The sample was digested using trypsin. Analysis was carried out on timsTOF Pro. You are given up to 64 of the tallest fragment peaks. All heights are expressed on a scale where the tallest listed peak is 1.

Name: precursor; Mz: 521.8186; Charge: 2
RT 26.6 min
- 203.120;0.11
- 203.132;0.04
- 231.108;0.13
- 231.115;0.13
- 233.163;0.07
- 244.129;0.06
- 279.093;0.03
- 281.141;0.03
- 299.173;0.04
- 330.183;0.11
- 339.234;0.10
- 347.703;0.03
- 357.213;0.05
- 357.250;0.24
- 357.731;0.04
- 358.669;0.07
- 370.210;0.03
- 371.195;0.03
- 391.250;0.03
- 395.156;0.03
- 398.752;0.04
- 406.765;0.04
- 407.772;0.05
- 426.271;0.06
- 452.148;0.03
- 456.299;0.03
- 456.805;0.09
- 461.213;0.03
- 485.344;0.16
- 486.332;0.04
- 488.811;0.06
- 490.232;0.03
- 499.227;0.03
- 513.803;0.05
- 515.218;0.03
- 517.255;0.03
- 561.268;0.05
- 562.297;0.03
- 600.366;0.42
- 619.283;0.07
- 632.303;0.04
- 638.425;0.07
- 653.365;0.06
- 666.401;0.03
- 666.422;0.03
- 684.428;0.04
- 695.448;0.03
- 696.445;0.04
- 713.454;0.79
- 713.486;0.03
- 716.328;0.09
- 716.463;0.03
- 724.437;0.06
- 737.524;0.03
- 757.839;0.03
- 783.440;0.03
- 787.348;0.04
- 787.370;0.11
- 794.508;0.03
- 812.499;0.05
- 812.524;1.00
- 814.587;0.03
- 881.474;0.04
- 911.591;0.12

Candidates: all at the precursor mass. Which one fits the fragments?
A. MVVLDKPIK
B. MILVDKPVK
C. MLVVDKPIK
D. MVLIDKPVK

Best fit: A
Matched b and y ions stand at 11 for A, 2 for B, 6 for C and 5 for D.

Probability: 99%
What each peak is:
357.250  y(3)+
485.344  y(4)+
600.366  y(5)+
713.454  y(6)+
812.524  y(7)+
406.765  y(7)++
911.591  y(8)+
456.299  y(8)++
231.115  b(2)+
330.183  b(3)+
783.440  b(7)+
695.448  y(6)-H2O+
794.508  y(7)-H2O+
203.120  a(2)+
244.129  int(DK)
357.213  int(LDK)